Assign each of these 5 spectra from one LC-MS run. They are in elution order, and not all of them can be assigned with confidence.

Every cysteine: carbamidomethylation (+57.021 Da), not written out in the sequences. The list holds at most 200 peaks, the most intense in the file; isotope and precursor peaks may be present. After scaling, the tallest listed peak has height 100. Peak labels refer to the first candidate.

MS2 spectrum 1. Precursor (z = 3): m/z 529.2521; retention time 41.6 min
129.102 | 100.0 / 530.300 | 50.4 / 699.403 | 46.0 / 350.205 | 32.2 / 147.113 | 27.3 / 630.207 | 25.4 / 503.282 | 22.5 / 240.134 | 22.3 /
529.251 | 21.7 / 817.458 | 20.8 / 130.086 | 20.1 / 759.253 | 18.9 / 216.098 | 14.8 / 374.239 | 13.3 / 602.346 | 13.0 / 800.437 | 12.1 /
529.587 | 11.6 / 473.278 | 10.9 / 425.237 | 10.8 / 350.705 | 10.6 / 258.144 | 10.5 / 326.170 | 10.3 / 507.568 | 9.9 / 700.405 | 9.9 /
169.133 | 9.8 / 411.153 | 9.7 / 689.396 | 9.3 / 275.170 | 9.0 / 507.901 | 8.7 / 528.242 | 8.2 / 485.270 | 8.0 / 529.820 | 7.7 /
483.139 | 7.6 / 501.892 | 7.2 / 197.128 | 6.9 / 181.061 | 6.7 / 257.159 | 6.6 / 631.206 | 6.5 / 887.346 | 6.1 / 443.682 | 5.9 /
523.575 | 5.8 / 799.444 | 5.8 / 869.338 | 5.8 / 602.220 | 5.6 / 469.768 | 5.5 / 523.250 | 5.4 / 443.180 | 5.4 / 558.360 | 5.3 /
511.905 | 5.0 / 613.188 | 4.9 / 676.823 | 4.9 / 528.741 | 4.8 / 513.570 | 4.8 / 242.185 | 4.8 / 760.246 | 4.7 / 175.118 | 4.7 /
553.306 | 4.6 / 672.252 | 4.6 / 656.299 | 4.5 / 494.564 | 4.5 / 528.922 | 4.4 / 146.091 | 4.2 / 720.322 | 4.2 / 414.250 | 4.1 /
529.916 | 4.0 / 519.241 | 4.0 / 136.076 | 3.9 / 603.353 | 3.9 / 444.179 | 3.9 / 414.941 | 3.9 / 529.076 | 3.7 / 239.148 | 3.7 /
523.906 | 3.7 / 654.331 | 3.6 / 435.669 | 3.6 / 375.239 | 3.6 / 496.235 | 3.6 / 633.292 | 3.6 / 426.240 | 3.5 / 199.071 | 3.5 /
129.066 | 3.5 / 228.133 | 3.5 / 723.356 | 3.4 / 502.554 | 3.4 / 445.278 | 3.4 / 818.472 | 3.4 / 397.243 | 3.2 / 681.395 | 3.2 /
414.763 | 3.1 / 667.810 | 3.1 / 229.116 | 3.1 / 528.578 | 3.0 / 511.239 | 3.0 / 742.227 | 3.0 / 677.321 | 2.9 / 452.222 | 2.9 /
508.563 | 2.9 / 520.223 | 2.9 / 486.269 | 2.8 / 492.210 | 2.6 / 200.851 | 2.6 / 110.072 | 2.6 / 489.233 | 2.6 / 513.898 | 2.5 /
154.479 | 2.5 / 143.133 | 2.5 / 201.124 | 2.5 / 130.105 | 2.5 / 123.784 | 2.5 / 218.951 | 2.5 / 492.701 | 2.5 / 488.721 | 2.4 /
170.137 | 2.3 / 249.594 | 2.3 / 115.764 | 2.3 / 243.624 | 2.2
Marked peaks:
147.113	y1
275.170	y2
374.239	y3
503.282	y4
602.346	y5
699.403	y6
350.205	y6++
414.250	y7++
216.098	b2
483.139	b4
630.207	b5
759.253	b6
887.346	b7
492.701	b8++
656.299	b11++
720.322	b12++
129.102	y1-H2O
130.086	y1-NH3
257.159	y2-H2O
258.144	y2-NH3
485.270	y4-H2O
681.395	y6-H2O
469.768	y8-H2O++
676.823	y11-H2O++
199.071	b2-NH3
613.188	b5-NH3
742.227	b6-NH3
869.338	b7-H2O
435.669	b7-NH3++
523.250	parent-H2O+++
523.575	parent-NH3+++
529.251	parent+++
169.133	internal PV-CO
197.128	internal PV
201.124	internal VE-CO
228.133	internal VQ
229.116	internal VE
326.170	internal PVE
425.237	internal PVEV
130.105	y1-H2O M+1
170.137	internal PV-CO M+1
350.705	y6++ M+1
375.239	y3 M+1
426.240	internal PVEV M+1
486.269	y4-H2O M+1
523.906	parent-NH3+++ M+1
529.587	parent+++ M+1
529.916	parent+++ M+2
603.353	y5 M+1
631.206	b5 M+1
677.321	y11-H2O++ M+1
700.405	y6 M+1
Interpretation: SQQDFEKPVEVQK plus an aluminium ion in place of three protons (+23.958 Da), site not determined
ID confidence: 90%

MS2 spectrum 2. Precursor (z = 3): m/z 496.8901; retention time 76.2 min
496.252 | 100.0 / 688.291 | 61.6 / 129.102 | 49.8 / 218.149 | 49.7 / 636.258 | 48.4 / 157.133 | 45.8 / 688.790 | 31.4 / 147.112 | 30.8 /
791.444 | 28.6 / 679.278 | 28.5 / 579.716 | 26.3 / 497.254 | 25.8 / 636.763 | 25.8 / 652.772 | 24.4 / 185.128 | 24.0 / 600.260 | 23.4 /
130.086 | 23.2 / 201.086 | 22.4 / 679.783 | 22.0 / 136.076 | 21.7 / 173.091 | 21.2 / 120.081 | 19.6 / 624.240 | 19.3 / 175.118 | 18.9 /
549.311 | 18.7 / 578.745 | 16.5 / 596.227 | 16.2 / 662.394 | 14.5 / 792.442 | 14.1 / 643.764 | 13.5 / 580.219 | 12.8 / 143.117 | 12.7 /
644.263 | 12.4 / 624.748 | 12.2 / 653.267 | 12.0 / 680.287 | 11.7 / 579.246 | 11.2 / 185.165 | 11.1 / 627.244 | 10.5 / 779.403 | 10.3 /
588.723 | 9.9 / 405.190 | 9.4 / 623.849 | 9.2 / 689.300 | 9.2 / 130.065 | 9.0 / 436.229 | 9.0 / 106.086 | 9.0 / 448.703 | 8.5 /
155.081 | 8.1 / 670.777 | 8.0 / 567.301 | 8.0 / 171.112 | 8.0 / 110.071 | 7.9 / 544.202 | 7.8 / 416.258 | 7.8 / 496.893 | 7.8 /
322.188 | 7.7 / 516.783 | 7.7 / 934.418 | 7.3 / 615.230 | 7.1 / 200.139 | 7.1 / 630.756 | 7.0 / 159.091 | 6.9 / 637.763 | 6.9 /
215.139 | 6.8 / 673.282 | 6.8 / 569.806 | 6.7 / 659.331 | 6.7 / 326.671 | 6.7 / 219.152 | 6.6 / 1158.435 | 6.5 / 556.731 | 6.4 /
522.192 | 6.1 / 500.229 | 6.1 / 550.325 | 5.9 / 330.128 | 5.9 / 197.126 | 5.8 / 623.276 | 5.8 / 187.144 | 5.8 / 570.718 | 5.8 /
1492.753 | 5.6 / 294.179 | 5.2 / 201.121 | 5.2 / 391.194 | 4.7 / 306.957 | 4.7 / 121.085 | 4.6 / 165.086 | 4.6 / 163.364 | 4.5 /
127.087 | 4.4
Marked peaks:
147.112	y1
218.149	y2
596.227	y11++
652.772	y12++
688.291	y13++
185.128	b2
129.102	y1-H2O
130.086	y1-NH3
200.139	y2-H2O
201.121	y2-NH3
643.764	y12-H2O++
679.278	y13-H2O++
157.133	a2
496.893	parent+++
219.152	y2 M+1
644.263	y12-H2O++ M+1
679.783	y13-H2O++ M+1
680.287	y13-H2O++ M+2
688.790	y13++ M+1
Interpretation: IAITGSVESMEDAK with a calcium ion in place of two protons (+37.947 Da) (unlocalised)
ID confidence: 40%

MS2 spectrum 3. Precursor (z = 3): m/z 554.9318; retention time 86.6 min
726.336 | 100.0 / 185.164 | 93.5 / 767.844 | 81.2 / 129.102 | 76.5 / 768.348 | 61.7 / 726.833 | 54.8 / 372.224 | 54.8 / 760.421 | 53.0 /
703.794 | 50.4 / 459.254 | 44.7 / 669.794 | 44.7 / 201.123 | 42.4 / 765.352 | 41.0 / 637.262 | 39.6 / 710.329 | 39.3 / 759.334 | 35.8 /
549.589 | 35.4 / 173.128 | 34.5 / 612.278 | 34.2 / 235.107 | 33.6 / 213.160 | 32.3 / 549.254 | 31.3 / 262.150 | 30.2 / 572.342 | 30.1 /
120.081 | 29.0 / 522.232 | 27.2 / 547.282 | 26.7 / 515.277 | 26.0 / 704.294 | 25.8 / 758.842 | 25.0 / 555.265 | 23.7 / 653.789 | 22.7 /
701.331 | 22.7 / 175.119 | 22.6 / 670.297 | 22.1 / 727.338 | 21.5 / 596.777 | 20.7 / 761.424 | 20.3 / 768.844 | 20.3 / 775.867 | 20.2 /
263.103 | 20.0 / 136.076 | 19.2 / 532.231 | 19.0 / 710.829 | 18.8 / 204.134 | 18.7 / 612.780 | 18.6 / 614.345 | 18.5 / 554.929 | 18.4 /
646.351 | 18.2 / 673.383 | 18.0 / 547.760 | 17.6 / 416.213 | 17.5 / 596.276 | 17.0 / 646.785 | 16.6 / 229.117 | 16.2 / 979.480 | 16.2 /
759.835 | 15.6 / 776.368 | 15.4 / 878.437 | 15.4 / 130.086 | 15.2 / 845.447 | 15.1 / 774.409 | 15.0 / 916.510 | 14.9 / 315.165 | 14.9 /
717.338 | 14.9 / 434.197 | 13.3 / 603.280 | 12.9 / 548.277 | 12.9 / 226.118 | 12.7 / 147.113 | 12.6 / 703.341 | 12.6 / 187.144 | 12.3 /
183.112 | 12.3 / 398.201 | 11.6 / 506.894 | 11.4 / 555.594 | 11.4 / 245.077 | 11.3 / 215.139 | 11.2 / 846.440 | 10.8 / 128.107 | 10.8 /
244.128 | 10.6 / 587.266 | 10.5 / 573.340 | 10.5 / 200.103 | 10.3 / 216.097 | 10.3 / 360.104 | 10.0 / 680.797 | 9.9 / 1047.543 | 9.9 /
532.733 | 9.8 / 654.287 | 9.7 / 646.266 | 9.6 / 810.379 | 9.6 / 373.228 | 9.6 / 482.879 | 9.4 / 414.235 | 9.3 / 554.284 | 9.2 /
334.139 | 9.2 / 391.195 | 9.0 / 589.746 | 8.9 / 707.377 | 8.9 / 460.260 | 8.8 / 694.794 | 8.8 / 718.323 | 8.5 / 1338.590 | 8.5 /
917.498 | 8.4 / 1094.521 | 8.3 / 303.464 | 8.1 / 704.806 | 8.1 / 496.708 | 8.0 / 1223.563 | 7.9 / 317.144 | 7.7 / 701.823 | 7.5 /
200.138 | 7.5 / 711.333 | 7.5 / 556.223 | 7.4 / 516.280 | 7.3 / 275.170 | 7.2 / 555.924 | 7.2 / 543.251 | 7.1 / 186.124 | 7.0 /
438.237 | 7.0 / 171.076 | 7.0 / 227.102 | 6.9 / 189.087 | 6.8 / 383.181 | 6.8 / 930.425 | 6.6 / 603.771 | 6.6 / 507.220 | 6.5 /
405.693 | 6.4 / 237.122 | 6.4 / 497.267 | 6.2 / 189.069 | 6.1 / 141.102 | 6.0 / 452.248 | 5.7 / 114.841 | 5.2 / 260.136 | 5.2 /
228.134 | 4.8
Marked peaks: nothing assigned
Interpretation: no reliable match

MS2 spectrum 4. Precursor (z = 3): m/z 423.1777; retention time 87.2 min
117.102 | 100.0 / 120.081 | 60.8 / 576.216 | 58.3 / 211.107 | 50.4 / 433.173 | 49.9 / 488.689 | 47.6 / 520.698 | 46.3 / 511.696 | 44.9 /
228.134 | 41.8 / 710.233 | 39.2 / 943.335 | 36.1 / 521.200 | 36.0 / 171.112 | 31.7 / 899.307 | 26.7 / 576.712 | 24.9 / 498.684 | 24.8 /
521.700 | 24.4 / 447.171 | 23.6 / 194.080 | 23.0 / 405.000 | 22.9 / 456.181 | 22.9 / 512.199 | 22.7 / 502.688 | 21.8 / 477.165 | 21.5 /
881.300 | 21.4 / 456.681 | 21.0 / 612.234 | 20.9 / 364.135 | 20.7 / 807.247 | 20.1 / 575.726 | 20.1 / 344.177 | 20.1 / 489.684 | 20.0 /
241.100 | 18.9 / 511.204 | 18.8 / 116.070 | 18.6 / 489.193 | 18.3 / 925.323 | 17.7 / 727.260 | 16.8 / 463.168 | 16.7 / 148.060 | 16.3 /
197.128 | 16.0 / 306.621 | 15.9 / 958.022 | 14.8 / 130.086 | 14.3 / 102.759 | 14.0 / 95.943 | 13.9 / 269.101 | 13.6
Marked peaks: nothing assigned
Interpretation: unassigned

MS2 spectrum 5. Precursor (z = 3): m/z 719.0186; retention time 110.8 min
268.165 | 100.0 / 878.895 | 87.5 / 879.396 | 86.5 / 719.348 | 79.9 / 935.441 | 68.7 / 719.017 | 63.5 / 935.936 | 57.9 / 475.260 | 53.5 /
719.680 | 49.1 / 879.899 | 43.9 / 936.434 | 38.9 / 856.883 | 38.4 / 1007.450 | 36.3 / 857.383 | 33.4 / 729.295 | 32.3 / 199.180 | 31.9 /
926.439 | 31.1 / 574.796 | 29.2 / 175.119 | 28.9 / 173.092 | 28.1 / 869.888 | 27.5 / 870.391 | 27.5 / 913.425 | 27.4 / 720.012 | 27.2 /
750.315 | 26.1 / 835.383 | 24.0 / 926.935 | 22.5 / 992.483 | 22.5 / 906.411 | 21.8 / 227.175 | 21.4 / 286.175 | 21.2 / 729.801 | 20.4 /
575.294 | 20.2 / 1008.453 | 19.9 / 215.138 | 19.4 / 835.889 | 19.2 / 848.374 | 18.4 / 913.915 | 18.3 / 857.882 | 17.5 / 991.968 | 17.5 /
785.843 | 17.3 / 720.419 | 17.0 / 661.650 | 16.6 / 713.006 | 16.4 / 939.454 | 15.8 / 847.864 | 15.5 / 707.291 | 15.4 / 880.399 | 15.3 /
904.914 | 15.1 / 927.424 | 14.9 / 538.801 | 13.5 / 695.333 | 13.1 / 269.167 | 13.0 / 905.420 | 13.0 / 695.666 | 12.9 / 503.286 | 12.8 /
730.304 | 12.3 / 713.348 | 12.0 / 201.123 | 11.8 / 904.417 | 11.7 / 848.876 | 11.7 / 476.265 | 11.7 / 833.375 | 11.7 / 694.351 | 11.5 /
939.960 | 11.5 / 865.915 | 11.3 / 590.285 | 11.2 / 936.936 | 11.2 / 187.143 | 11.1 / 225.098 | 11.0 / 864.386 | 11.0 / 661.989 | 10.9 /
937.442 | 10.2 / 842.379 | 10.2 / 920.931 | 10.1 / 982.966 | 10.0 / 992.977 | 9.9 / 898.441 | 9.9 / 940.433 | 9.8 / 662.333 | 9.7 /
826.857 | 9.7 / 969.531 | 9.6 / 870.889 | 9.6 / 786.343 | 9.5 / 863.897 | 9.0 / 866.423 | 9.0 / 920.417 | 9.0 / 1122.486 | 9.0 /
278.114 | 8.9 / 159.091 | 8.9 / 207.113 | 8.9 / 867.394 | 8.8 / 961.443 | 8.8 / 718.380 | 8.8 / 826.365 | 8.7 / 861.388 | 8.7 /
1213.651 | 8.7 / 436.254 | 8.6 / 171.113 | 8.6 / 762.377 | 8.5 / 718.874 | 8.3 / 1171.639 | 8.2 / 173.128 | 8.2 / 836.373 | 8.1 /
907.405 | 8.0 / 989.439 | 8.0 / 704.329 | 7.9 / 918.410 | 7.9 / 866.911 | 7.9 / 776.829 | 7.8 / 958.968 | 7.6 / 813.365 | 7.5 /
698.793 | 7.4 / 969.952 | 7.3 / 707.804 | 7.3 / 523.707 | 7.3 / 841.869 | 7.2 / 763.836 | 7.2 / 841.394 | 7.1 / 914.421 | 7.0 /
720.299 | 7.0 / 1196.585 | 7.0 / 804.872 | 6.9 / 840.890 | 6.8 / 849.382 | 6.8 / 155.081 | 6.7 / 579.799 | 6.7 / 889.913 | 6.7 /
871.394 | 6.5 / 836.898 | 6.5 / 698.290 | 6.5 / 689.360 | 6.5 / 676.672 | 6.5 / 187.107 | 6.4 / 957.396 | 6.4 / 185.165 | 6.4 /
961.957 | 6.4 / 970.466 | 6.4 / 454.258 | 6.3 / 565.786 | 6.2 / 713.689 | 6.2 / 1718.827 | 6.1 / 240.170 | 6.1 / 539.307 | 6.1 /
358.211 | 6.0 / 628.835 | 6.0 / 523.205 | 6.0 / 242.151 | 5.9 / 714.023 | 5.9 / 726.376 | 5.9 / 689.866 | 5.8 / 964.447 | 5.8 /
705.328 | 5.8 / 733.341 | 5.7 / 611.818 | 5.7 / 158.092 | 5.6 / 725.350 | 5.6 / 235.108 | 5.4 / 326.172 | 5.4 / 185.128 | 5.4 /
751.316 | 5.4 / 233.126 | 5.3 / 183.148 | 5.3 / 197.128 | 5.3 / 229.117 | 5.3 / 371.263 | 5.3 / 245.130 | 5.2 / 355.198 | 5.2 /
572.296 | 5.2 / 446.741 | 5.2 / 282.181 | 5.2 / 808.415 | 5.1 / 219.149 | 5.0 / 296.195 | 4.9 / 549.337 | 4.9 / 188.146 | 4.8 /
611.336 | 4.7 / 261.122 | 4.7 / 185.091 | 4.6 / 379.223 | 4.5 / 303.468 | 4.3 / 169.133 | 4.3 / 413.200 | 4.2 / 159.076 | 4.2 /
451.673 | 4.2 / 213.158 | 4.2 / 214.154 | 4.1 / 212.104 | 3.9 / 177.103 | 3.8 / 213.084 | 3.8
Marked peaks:
175.119	y1
475.260	y4
590.285	y5
750.315	y6
906.411	y8
1007.450	y9
729.295	y13++
785.843	y14++
835.383	y15++
878.895	y16++
935.441	y17++
991.968	y18++
661.650	y18+++
695.333	y19+++
173.092	b2
286.175	b3
158.092	y1-NH3
989.439	y9-H2O
776.829	y14-H2O++
826.365	y15-H2O++
826.857	y15-NH3++
869.888	y16-H2O++
926.439	y17-H2O++
982.966	y18-H2O++
155.081	b2-H2O
268.165	b3-H2O
713.006	parent-H2O+++
719.017	parent+++
159.076	internal TG
173.128	internal IS-CO
185.091	internal PS
185.165	internal VI-CO
187.107	internal SV
187.143	internal TI-CO
197.128	internal TI-H2O
199.180	internal II-CO
201.123	internal IS
213.158	internal VI
215.138	internal TI
227.175	internal II
269.167	b3-H2O M+1
476.265	y4 M+1
661.989	y18+++ M+1
695.666	y19+++ M+1
719.348	parent+++ M+1
719.680	parent+++ M+2
720.012	parent+++ M+3
729.801	y13++ M+1
730.304	y13++ M+2
751.316	y6 M+1
786.343	y14++ M+1
835.889	y15++ M+1
870.391	y16-H2O++ M+1
870.889	y16-H2O++ M+2
871.394	y16-H2O++ M+3
879.396	y16++ M+1
879.899	y16++ M+2
880.399	y16++ M+3
926.935	y17-H2O++ M+1
935.936	y17++ M+1
936.434	y17++ M+2
936.936	y17++ M+3
1008.453	y9 M+1
Interpretation: ATIISVIPSIDTGVCDAQTR with a calcium ion in place of two protons (+37.947 Da) (unlocalised)
ID confidence: 90%

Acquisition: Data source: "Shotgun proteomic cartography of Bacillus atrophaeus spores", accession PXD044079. The sample originates from Bacillus atrophaeus ATCC 9372. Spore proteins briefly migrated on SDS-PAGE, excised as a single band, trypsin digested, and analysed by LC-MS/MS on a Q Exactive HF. enzyme=trypsin. The instrument used was Q Exactive HF.